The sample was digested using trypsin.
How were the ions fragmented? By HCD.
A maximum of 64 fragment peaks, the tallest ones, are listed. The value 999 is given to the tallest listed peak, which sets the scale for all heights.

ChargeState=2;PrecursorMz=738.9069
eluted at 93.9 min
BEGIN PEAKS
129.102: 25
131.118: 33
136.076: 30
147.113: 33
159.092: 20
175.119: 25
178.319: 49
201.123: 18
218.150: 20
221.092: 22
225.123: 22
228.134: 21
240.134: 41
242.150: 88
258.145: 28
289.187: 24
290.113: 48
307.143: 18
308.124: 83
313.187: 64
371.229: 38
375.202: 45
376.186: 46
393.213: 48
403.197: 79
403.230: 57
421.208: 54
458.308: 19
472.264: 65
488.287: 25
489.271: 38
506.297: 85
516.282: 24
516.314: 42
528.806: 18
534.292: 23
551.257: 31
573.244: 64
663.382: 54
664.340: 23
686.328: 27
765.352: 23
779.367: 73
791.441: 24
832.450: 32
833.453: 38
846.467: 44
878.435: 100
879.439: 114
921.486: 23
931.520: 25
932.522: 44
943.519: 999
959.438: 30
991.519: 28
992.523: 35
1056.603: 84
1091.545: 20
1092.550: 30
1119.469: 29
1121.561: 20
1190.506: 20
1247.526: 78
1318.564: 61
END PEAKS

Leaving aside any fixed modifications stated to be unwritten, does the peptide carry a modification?
No modification to report.

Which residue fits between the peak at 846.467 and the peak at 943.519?
The distance between the peaks is 97.052, which fits the residue mass of proline (P), 97.053.

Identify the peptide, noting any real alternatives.
  YGSLLPGTTELAVR (99%)

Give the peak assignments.
943.52 is y(9) | 506.30 is a(5) | 1056.60 is y(10) | 308.12 is b(3) | 403.20 is b(4)-H2O | 472.26 is y(9)^2+ | 421.21 is b(4) | 290.11 is b(3)-H2O | 393.21 is a(4) | 846.47 is y(8) | 240.13 is int. GSL-H2O | 371.23 is int. GSLL | 136.08 is immonium Y | 258.15 is int. GSL | 175.12 is y(1) | 516.28 is b(5)-H2O | 534.29 is b(5) | 221.09 is b(2) | 458.31 is y(4) | 201.12 is int. SL | 528.81 is y(10)^2+

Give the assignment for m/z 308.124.
Peak m/z 308.124 -> b(3): the first 3 residues (YGS), charge 1+.

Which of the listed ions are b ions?
b2, b3, b4 and b5.

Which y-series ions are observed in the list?
y1, y4, y8, y9 and y10.